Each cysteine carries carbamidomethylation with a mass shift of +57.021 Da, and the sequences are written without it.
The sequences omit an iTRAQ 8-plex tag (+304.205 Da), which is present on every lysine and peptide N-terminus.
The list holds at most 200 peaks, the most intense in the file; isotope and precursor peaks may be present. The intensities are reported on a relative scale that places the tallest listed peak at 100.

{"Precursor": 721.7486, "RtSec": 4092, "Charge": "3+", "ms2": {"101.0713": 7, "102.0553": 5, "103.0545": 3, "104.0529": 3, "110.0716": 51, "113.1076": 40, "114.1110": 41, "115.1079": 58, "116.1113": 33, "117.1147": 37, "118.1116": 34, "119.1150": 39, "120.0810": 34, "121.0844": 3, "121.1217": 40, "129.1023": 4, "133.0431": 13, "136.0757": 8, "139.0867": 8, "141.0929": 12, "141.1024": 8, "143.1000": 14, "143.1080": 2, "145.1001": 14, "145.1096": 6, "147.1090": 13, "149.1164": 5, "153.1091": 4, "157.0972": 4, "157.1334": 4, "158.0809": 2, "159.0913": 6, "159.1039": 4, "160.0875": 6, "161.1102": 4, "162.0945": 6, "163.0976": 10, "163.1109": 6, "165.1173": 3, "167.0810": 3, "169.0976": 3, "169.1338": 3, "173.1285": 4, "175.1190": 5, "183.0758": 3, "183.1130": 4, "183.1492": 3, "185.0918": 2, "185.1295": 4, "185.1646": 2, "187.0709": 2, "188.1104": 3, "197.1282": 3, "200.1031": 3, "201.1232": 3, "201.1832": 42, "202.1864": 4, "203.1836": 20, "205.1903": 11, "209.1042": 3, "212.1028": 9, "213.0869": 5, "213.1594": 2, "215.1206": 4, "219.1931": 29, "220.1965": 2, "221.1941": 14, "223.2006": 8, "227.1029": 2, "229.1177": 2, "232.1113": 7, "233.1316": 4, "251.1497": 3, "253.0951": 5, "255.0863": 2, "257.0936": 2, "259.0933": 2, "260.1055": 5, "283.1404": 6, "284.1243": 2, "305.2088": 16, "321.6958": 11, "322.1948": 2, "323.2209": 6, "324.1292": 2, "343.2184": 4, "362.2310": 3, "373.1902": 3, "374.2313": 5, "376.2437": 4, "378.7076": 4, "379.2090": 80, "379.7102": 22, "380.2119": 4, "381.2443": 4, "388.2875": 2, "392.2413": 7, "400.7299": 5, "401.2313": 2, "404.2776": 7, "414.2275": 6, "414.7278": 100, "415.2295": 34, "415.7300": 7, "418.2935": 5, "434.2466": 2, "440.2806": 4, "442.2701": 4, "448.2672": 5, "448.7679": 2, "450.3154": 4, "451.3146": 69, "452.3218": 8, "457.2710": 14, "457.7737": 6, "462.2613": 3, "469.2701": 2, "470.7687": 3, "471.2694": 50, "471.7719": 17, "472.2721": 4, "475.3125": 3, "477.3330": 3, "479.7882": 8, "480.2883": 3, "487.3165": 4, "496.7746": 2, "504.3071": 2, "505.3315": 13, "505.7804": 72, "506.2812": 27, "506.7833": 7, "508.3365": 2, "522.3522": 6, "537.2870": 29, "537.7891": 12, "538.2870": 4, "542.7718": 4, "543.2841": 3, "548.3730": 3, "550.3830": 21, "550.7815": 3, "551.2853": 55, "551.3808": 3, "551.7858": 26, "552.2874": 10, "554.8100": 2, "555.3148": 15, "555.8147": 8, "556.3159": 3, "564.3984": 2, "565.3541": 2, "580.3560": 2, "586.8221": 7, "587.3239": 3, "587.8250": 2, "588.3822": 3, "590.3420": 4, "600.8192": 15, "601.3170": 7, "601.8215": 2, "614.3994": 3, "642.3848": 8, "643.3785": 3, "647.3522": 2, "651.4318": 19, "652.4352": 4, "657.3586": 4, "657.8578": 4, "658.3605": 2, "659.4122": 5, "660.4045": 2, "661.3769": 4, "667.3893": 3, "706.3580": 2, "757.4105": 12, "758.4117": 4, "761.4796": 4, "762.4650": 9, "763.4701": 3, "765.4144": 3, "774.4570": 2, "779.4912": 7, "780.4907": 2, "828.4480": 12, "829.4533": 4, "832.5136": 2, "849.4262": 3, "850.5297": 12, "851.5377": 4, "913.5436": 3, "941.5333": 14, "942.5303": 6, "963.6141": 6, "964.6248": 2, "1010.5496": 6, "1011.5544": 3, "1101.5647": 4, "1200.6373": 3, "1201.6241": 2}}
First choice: SLHDALCVLAQTVK
How sure: firm, 99%
Chemical formula: C81[13C]14H163N25[15N]2O27S
Bond coverage: 13 of 13
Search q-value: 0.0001
From protein: T-complex protein 1 subunit beta (CCT2, P78371)
Protein's organism: Homo sapiens
Marked peaks: 101.0713 is imm(Q), 110.0716 is imm(H), 113.1076 is reporter ion, 114.1110 is reporter ion, 115.1079 is reporter ion, 116.1113 is reporter ion, 117.1147 is reporter ion, 118.1116 is reporter ion, 119.1150 is reporter ion, 121.1217 is reporter ion, 133.0431 is imm(C(cam)), 157.1334 is int AL-CO, 173.1285 is int TV-CO, 183.1130 is int TV-H2O, 185.1295 is int AL, 185.1646 is int VL-CO, 187.0709 is int DA, 200.1031 is int AQ, 201.1232 is int TV, 213.1594 is int VL, 232.1113 is int CV-CO, 251.1497 is int LH, 260.1055 is int CV, 305.2088 is tag ion, 321.6958 is b3^2, 322.1948 is b3^2 iso1, 324.1292 is int HDA, 373.1902 is int LCV, 379.2090 is b4^2, 379.7102 is b4^2 iso1, 380.2119 is b4^2 iso2, 381.2443 is y4-H2O^2, 392.2413 is b1, 414.7278 is b5^2, 415.2295 is b5^2 iso1, 415.7300 is b5^2 iso2, 451.3146 is y1, 452.3218 is y1 iso1, 462.2613 is b6-H2O^2, 471.2694 is b6^2, 471.7719 is b6^2 iso1, 472.2721 is b6^2 iso2, 477.3330 is a2, 487.3165 is b2-H2O, 505.3315 is b2, 550.3830 is y2, 551.2853 is b7^2, 551.7858 is b7^2 iso1, 552.2874 is b7^2 iso2, 600.8192 is b8^2, 601.3170 is b8^2 iso1, 601.8215 is b8^2 iso2, 642.3848 is b3, 651.4318 is y3, 652.4352 is y3 iso1, 657.3586 is b9^2, 657.8578 is b9^2 iso1, 658.3605 is b9^2 iso2, 757.4105 is b4, 758.4117 is b4 iso1, 761.4796 is y4-H2O, 762.4650 is y4-NH3, 763.4701 is y4-NH3 iso1, 779.4912 is y4, 780.4907 is y4 iso1, 828.4480 is b5, 829.4533 is b5 iso1, 832.5136 is y5-H2O, 850.5297 is y5, 851.5377 is y5 iso1, 941.5333 is b6, 942.5303 is b6 iso1, 963.6141 is y6, 964.6248 is y6 iso1, 1101.5647 is b7, 1200.6373 is b8

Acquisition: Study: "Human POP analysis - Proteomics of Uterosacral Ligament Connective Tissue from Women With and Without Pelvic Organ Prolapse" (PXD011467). This one is from Homo sapiens. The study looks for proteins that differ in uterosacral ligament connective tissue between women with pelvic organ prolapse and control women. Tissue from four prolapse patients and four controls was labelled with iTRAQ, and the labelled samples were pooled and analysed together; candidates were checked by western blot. Experimental condition: material: uterosacral ligament connective tissue. The sample was digested using trypsin. The instrument in this experiment was Q Exactive.